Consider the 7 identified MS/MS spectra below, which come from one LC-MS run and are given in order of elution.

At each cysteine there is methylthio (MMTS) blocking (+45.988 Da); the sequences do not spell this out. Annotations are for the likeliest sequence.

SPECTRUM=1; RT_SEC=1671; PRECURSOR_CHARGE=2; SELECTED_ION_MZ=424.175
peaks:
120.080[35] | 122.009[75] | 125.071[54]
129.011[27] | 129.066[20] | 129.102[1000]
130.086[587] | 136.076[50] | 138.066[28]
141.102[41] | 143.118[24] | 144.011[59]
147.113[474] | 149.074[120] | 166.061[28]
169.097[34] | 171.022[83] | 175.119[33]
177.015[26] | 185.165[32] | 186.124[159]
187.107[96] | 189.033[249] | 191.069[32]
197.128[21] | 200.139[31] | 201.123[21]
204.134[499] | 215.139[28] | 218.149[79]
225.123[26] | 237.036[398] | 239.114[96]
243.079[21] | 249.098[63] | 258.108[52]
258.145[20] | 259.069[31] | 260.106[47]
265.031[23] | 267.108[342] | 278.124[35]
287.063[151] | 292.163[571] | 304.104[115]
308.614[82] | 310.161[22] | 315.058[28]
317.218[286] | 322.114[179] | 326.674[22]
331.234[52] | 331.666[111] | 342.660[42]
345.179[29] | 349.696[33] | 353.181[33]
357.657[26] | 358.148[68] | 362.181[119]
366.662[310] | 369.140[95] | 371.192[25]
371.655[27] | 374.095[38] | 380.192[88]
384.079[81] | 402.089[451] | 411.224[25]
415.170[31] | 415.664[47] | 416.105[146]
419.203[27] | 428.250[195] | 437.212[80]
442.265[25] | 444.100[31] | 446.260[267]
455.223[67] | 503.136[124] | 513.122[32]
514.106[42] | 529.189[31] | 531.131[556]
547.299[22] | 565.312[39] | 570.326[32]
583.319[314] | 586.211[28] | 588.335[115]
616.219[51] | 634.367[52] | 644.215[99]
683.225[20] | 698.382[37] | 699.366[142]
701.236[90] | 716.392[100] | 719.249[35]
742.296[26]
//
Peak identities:
y1 +K 147.113
y2 +G 204.134
y3 +L 317.218
y4 +E 446.260
y5 +H 583.319
y5++ 292.163
y6++ +C 366.662
b2 +DC 265.031
b3 +H 402.089
b4 +E 531.131
b5 +L 644.215
b6 +G 701.236
y1-H2O 129.102
y1-NH3 130.086
y2-H2O 186.124
y2-NH3 187.107
y4-H2O 428.250
y5-H2O 565.312
y6-H2O++ 357.657
y6-NH3++ 358.148
b3-H2O 384.079
b4-H2O 513.122
b6-H2O 683.225
a2 237.036
a3 374.095
a4 503.136
a5 616.219
prec-H2O++ 415.170
prec-NH3++ 415.664
internal-HE-CO 239.114
internal-HE-H2O 249.098
internal-CH-CO 259.069
internal-HE 267.108
internal-CH 287.063
internal-HEL-H2O 362.181
internal-HEL 380.192
internal-CHE 416.105
internal-HELG 437.212
internal-CHEL 529.189
Peptide matches:
1. DCHELGK (secure, 99%)

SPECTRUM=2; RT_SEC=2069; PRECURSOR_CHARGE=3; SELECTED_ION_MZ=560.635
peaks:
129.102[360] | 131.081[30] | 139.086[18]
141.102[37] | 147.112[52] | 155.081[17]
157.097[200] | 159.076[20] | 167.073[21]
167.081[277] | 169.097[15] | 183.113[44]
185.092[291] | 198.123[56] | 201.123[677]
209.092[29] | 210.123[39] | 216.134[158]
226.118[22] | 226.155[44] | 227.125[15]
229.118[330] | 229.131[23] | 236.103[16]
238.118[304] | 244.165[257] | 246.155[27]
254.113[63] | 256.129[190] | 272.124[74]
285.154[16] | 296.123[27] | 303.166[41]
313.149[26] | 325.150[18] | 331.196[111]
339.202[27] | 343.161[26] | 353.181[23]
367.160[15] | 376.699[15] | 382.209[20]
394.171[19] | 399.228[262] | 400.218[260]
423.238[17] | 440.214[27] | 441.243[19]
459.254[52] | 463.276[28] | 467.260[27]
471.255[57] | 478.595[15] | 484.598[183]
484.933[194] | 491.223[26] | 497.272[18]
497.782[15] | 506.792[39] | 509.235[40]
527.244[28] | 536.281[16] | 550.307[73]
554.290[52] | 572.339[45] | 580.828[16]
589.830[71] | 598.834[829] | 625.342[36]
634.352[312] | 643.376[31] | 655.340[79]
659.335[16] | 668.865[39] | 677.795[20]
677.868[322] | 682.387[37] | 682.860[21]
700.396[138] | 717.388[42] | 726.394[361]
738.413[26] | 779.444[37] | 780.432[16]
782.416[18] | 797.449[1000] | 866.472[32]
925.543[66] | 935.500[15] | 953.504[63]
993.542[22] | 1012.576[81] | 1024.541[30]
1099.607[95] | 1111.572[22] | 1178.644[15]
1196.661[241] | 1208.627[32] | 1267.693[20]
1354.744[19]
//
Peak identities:
y1 +K 147.112
y2 +P 244.165
y3 +S 331.196
y4 +Q 459.254
y5 +I 572.339
y6 +A 643.376
y7 +G 700.396
y8 +P 797.449
y8++ 399.228
y9 +K 925.543
y9++ 463.276
y10 +S 1012.576
y10++ 506.792
y11 +S 1099.607
y11++ 550.307
y12 +P 1196.661
y12++ 598.834
y13 +A 1267.693
y13++ 634.352
y14++ +S 677.868
y15++ +P 726.394
y15+++ 484.598
b2 +VE 229.118
y1-H2O 129.102
y2-H2O 226.155
y3-H2O++ 157.097
y4-H2O 441.243
y7-H2O 682.387
y8-H2O 779.444
y10-H2O++ 497.782
y12-H2O 1178.644
y12-H2O++ 589.830
y13-H2O++ 625.342
y14-H2O++ 668.865
y15-H2O++ 717.388
a2 201.123
internal-SA-CO 131.081
internal-AP-CO 141.102
internal-PG 155.081
internal-SA 159.076
internal-PS-H2O 167.081
internal-AP 169.097
internal-PS 185.092
internal-SK-H2O 198.123
internal-SK 216.134
internal-PGA 226.118
internal-PSA-H2O 238.118
internal-PSS-H2O 254.113
internal-PSA 256.129
internal-PSS 272.124
internal-SSK-H2O 285.154
internal-SSK 303.166
internal-QSP 313.149
internal-PGAI 339.202
internal-SAPS 343.161
internal-PSAP 353.181
internal-PSSK 400.218
internal-PSAPS 440.214
internal-PGAIQ 467.260
internal-PSSKP 497.272
internal-PSAPSS 527.244
internal-PSSKPG 554.290
y15+++ 13C 484.933
Peptide matches:
1. VEPSAPSSKPGAIQSPK (secure, 99%)

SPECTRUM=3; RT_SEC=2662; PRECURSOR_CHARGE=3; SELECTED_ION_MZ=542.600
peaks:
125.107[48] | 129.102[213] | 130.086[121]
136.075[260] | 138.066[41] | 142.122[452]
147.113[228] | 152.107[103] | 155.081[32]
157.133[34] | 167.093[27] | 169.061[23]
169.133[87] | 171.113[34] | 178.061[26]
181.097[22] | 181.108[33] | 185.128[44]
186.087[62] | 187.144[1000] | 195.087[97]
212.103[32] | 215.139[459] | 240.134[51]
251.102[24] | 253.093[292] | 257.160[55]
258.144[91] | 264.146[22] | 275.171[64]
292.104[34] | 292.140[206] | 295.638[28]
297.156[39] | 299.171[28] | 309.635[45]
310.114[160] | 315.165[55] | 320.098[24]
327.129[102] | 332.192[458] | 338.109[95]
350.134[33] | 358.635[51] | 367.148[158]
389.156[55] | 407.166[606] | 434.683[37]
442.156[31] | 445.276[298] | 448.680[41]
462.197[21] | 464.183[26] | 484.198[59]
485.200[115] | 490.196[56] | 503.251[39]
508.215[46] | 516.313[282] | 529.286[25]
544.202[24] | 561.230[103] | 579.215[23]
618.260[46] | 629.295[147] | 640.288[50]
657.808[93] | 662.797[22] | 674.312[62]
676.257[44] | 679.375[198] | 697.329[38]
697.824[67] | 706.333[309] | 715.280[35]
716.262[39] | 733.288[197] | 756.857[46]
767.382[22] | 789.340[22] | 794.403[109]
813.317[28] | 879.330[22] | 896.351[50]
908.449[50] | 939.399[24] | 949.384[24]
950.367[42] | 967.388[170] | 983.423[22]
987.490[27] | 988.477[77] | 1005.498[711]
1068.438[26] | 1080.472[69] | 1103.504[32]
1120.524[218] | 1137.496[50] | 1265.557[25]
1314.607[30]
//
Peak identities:
y1 +K 147.113
y2 +Q 275.171
y3 +G 332.192
y4 +I 445.276
y5 +A 516.313
y6 +Y 679.375
y7 +D 794.403
y8 +N 908.449
y9 +P 1005.498
y9++ 503.251
y10 +D 1120.524
y11++ +H 629.295
y12 +G 1314.607
y12++ 657.808
y13++ +P 706.333
y14++ +T 756.857
b2 +IT 215.139
y1-H2O 129.102
y1-NH3 130.086
y2-H2O 257.160
y2-NH3 258.144
y3-NH3 315.165
y9-H2O 987.490
y9-NH3 988.477
y10-NH3 1103.504
y13-H2O++ 697.329
y13-NH3++ 697.824
a2 187.144
internal-PG 155.081
internal-AI-CO 157.133
internal-GH-CO 167.093
internal-IG 171.113
internal-AI 185.128
internal-GQ 186.087
internal-GH 195.087
internal-PN 212.103
internal-HD 253.093
internal-PGH 292.140
internal-IGQ 299.171
internal-GHD 310.114
internal-DPN 327.129
internal-DYA 350.134
internal-PGHD 407.166
internal-DPND 442.156
internal-PNDY 490.196
internal-PNDYA 561.230
internal-PGHDPN 618.260
internal-PNDYAI 674.312
Y immonium 136.075
Peptide matches:
1. ITPGHDPNDYAIGQK (secure, 99%)

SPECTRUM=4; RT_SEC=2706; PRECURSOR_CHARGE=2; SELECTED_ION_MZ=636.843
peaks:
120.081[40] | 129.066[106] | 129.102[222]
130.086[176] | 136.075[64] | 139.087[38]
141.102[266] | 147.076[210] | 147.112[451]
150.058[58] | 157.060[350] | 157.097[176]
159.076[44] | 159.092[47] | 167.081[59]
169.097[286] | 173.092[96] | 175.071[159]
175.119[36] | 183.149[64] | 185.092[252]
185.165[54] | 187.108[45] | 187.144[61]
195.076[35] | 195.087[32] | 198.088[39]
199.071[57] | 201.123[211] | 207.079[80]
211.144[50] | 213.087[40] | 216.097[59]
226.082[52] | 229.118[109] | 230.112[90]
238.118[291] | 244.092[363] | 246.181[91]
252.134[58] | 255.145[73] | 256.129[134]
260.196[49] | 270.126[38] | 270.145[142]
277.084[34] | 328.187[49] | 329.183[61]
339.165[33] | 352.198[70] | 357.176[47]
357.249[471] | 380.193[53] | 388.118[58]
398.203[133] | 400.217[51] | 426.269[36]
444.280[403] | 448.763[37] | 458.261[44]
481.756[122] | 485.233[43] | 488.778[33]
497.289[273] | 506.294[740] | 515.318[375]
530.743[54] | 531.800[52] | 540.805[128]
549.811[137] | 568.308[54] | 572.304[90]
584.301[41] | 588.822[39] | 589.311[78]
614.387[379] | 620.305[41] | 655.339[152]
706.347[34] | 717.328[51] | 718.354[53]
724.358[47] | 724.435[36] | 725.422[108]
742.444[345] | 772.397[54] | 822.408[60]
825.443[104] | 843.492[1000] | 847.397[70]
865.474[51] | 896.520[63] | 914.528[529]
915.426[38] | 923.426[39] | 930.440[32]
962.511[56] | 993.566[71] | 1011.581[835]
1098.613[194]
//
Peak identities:
y1 +K 147.112
y2 +I 260.196
y3 +P 357.249
y4 +S 444.280
y5 +A 515.318
y6 +V 614.387
y7 +Q 742.444
y8 +T 843.492
y9 +A 914.528
y10 +P 1011.581
y10++ 506.294
y11 +S 1098.613
y11++ 549.811
b2 +SS 175.071
y1-H2O 129.102
y1-NH3 130.086
y4-H2O 426.269
y7-H2O 724.435
y7-NH3 725.422
y9-H2O 896.520
y9-H2O++ 448.763
y10-H2O 993.566
y10-H2O++ 497.289
y11-H2O++ 540.805
b2-H2O 157.060
b3-H2O 244.092
a2 147.076
internal-PA-CO 141.102
internal-SP-CO 157.097
internal-AS 159.076
internal-SP-H2O 167.081
internal-PA 169.097
internal-AT 173.092
internal-PI-CO 183.149
internal-SP 185.092
internal-PI 211.144
internal-TQ 230.112
internal-SPA-H2O 238.118
internal-PAT-H2O 252.134
internal-SPA 256.129
internal-PAT 270.145
internal-TQV 329.183
internal-SPAT 357.176
internal-PATQ 398.203
internal-ATQV 400.217
internal-PATQVA 568.308
Peptide matches:
1. SSSPATQVASPIK (secure, 99%)

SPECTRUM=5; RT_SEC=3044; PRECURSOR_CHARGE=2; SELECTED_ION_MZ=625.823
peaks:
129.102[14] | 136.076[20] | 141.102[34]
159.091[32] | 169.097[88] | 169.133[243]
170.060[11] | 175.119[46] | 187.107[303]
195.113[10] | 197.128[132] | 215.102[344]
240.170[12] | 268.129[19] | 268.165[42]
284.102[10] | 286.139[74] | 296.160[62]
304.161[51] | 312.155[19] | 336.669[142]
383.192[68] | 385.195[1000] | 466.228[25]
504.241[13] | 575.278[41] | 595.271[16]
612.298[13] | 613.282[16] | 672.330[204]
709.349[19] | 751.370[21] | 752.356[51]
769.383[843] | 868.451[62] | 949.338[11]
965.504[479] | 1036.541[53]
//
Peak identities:
y1 +R 175.119
y2 +E 304.161
y4 +AE 504.241
y5 +A 575.278
y6 +P 672.330
y6++ 336.669
y7 +P 769.383
y7++ 385.195
y8 +V 868.451
y9 +P 965.504
y10 +A 1036.541
b2 +DV 215.102
b3 +A 286.139
b4 +P 383.192
y7-H2O 751.370
y7-NH3 752.356
b3-H2O 268.129
a2 187.107
internal-AP-CO 141.102
internal-AP 169.097
internal-PV-CO 169.133
internal-PP 195.113
internal-PV 197.128
internal-VAP 268.165
internal-PPAAE 466.228
internal-PPAAEE 595.271
Peptide matches:
1. DVAPVPPAAEER (secure, 99%)

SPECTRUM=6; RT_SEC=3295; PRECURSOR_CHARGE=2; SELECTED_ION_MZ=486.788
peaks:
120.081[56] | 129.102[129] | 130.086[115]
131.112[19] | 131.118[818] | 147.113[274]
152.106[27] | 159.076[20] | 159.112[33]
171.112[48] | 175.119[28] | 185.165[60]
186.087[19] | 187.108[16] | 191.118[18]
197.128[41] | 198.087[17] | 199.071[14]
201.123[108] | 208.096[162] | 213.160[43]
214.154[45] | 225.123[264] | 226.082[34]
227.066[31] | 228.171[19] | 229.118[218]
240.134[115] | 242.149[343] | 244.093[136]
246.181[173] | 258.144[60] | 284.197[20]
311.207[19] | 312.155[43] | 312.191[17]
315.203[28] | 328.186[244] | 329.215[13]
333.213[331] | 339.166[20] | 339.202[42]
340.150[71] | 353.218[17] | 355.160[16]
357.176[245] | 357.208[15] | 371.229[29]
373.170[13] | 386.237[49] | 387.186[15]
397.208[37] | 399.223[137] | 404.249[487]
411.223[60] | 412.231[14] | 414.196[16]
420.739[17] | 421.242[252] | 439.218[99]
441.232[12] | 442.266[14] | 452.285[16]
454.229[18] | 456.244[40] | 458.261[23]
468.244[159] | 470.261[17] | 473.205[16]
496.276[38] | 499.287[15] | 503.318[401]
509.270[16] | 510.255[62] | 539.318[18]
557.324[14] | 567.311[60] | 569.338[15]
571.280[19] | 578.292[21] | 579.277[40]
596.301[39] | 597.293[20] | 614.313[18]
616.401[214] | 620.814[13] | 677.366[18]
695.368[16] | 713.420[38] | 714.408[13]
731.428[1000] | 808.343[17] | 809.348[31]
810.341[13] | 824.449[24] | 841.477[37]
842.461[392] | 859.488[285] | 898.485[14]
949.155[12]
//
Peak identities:
y1 +K 147.113
y2 +V 246.181
y3 +S 333.213
y4 +A 404.249
y5 +V 503.318
y6 +I 616.401
y7 +D 731.428
y8 +Q 859.488
b2 +LQ 242.149
b3 +D 357.176
b4 +I 470.261
y1-H2O 129.102
y1-NH3 130.086
y2-H2O 228.171
y3-H2O 315.203
y4-H2O 386.237
y7-H2O 713.420
y7-NH3 714.408
y8-H2O 841.477
y8-NH3 842.461
y8-H2O++ 421.242
b2-NH3 225.123
b3-H2O 339.166
b3-NH3 340.150
a2 214.154
a4 442.266
internal-AS 159.076
internal-SV-CO 159.112
internal-VA 171.112
internal-IV-CO 185.165
internal-SV 187.108
internal-DI-CO 201.123
internal-IV 213.160
internal-DI 229.118
internal-VAS-H2O 240.134
internal-QD 244.093
internal-VAS 258.144
internal-IVA 284.197
internal-DIV 328.186
internal-IVAS 371.229
internal-DIVA 399.223
internal-QDIV 456.244
Peptide matches:
1. LQDIVASVK (secure, 99%)

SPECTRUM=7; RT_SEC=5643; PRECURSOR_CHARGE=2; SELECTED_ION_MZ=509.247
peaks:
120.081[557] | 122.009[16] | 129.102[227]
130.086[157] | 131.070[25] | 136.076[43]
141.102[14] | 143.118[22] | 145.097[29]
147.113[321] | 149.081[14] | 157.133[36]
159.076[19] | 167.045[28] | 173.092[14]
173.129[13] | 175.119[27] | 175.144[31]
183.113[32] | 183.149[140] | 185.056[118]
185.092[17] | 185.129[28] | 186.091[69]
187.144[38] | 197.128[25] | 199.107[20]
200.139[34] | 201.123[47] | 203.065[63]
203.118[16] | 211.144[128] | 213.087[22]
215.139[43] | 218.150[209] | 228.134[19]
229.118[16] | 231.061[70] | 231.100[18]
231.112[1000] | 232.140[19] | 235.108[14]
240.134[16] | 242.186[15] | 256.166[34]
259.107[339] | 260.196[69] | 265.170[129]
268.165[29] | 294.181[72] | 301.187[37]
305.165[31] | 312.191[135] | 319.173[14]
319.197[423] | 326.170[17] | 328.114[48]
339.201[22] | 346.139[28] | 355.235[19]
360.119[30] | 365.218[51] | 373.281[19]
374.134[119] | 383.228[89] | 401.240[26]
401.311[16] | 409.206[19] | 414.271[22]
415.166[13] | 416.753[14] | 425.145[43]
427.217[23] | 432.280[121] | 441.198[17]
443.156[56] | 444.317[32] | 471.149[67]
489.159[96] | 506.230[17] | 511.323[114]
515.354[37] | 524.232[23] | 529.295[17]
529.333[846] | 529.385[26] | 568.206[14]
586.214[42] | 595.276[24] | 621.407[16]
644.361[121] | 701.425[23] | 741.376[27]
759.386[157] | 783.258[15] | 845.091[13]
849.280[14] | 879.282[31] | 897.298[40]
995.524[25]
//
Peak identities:
y1 +K 147.113
y2 +A 218.150
y3 +T 319.197
y4 +L 432.280
y5 +P 529.333
y5++ 265.170
y6 +D 644.361
y7 +D 759.386
b2 +(pyro)-QF 259.107
b3 +D 374.134
b4 +D 489.159
b5 +P 586.214
y1-H2O 129.102
y1-NH3 130.086
y2-H2O 200.139
y2-NH3 201.123
y3-H2O 301.187
y4-H2O 414.271
y5-H2O 511.323
y5-H2O++ 256.166
y7-H2O 741.376
b4-H2O 471.149
b5-H2O 568.206
a2 231.112
a3 346.139
internal-TA-CO 145.097
internal-TA 173.092
internal-PL-CO 183.149
internal-DP-CO 185.092
internal-LT-CO 187.144
internal-LT-H2O 197.128
internal-DD-CO 203.065
internal-PL 211.144
internal-DP 213.087
internal-LT 215.139
internal-DD 231.061
internal-PLT-H2O 294.181
internal-PLT 312.191
internal-DPL 326.170
internal-DDP 328.114
internal-PLTA 383.228
internal-DPLT 427.217
internal-DDPL 441.198
F immonium 120.081
Peptide matches:
1. (pyro)-QFDDPLTAK (secure, 99%)

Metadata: Species sampled: Marchantia polymorpha. Proteins were subjected to digestion with trypsin. The spectra come from Orbitrap Exploris 480, and fragmentation was by HCD.